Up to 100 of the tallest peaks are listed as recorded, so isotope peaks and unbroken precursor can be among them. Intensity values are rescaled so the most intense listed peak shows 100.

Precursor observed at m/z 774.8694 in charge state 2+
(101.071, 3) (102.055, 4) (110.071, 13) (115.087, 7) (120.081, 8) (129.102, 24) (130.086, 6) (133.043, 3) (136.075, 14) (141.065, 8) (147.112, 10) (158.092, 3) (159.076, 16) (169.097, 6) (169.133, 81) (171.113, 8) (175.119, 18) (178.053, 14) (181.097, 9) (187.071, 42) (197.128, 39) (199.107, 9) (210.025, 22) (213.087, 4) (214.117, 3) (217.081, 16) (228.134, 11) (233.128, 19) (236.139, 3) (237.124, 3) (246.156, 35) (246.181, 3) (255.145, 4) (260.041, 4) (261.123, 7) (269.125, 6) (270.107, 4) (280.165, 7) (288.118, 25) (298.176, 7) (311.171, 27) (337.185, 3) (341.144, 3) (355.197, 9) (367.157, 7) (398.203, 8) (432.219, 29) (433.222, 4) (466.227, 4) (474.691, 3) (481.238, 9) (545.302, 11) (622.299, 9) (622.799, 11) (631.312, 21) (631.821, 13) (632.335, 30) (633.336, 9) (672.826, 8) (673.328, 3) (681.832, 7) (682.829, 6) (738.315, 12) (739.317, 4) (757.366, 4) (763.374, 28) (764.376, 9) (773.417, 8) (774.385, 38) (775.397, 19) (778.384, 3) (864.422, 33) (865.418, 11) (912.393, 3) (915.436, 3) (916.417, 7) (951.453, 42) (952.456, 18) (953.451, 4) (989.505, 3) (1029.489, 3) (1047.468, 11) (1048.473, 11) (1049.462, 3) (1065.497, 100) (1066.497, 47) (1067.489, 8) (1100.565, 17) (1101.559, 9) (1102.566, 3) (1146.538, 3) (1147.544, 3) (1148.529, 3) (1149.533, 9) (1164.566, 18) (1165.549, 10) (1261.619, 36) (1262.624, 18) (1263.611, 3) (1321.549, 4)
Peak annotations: 175.119 [y1+], 246.156 [y2+], 432.219 [y4+], 545.302 [y5+], 632.335 [y6+], 763.374 [y7+], 864.422 [y8+], 951.453 [y9+], 1065.497 [y10+], 1164.566 [y11+], 1261.619 [y12+], 631.312 [y12++], 681.832 [y13++], 187.071 [b2+], 288.118 [b3+], 158.092 [y1-NH3+], 1048.473 [y10-NH3+], 1147.544 [y11-NH3+], 622.799 [y12-NH3++], 672.826 [y13-H2O++], 270.107 [b3-H2O+], 367.157 [b4-H2O+], 466.227 [b5-H2O+], 159.076 [a2+], 169.133 [PV-CO internal], 171.113 [IG internal], 181.097 [TP-H2O internal], 197.128 [PV internal], 199.107 [TP internal], 214.117 [VN internal], 280.165 [TPV-H2O internal], 298.176 [TPV internal], 311.171 [PVN internal], 398.203 [PVNS internal], 102.055 [imm(E)], 433.222 [y4+ isotope], 633.336 [y6+ isotope], 673.328 [y13-H2O++ isotope], 764.376 [y7+ isotope], 865.418 [y8+ isotope], 952.456 [y9+ isotope], 953.451 [y9+ 2nd isotope], 1066.497 [y10+ isotope], 1262.624 [y12+ isotope]
What it could be:
1. GETPVNSTMSIGQ[+0.9840]AR (confidence 99%)
Error: -0.5 ppm
Bonds covered: 12 of 14
Source protein: Guanine nucleotide-binding protein G(I)/G(S)/G(O) subunit gamma-3 (GNG3, P63215)
Protein's organism: Homo sapiens

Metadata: Sampled organism(s): Homo sapiens. Sample conditions: run type: fraction series; material: post-mortem brain tissue; clinical group: dementia; fraction: ERLIC fraction 06. Protease: trypsin. Fragmentation used: HCD.